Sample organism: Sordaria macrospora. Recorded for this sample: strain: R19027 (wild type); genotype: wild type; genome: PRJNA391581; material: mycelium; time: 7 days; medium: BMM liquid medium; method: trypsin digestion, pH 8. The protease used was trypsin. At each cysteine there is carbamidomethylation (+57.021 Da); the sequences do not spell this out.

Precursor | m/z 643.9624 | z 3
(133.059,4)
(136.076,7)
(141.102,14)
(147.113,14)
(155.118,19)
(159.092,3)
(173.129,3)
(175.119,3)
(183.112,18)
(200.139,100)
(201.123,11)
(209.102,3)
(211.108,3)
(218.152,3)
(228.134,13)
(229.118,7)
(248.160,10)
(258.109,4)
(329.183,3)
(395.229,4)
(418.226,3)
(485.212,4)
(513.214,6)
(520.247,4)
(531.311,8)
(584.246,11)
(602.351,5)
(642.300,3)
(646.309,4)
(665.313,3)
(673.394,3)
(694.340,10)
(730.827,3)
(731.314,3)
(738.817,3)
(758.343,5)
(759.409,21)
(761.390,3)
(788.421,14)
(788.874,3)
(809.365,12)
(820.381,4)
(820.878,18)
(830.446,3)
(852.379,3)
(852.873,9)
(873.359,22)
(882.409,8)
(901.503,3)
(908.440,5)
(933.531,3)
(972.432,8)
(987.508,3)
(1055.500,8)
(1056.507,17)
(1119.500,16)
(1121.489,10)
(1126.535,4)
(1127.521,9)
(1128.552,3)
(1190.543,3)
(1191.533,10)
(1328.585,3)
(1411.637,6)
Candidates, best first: {"NIDIM[Oxidation]HAFVDTM[Oxidation]DFTK": 0.99}
Modified residues: oxidation on M5 and oxidation on M12 | Calculated mass: 1928.8648 Da | Share of listed intensity explained: 44% | Cleavages seen: 9 of 15 | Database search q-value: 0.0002 | Protein: SEC7 domain-containing protein (SMACR_09048, A0A8S8ZE57) | Observed mass: 1928.865 Da | Residues the ladder does not order: N1-I2, D3-H6, T11-D13
Peaks accounted for:
(133.059,4) "n/a"
(136.076,7) "n/a"
(141.102,14) "n/a"
(147.113,14) "y1"
(155.118,19) "n/a"
(159.092,3) "n/a"
(173.129,3) "n/a"
(175.119,3) "n/a"
(183.112,18) "n/a"
(200.139,100) "a2"
(201.123,11) "n/a"
(209.102,3) "n/a"
(211.108,3) "b2-NH3"
(218.152,3) "n/a"
(228.134,13) "b2"
(229.118,7) "n/a"
(248.160,10) "y2"
(258.109,4) "n/a"
(329.183,3) "n/a"
(395.229,4) "y3"
(418.226,3) "n/a"
(485.212,4) "n/a"
(513.214,6) "internal DIM[Oxidation]H"
(520.247,4) "n/a"
(531.311,8) "n/a"
(584.246,11) "n/a"
(602.351,5) "n/a"
(642.300,3) "n/a"
(646.309,4) "n/a"
(665.313,3) "n/a"
(673.394,3) "n/a"
(694.340,10) "y6-CH4SO"
(730.827,3) "n/a"
(731.314,3) "n/a"
(738.817,3) "n/a"
(758.343,5) "y6"
(759.409,21) "n/a"
(761.390,3) "n/a"
(788.421,14) "n/a"
(788.874,3) "n/a"
(809.365,12) "y7-CH4SO"
(820.381,4) "n/a"
(820.878,18) "n/a"
(830.446,3) "n/a"
(852.379,3) "n/a"
(852.873,9) "n/a"
(873.359,22) "y7"
(882.409,8) "n/a"
(901.503,3) "n/a"
(908.440,5) "y8-CH4SO"
(933.531,3) "n/a"
(972.432,8) "y8"
(987.508,3) "n/a"
(1055.500,8) "y9-CH4SO"
(1056.507,17) "n/a"
(1119.500,16) "y9"
(1121.489,10) "n/a"
(1126.535,4) "y10-CH4SO"
(1127.521,9) "n/a"
(1128.552,3) "n/a"
(1190.543,3) "y10"
(1191.533,10) "n/a"
(1328.585,3) "n/a"
(1411.637,6) "n/a"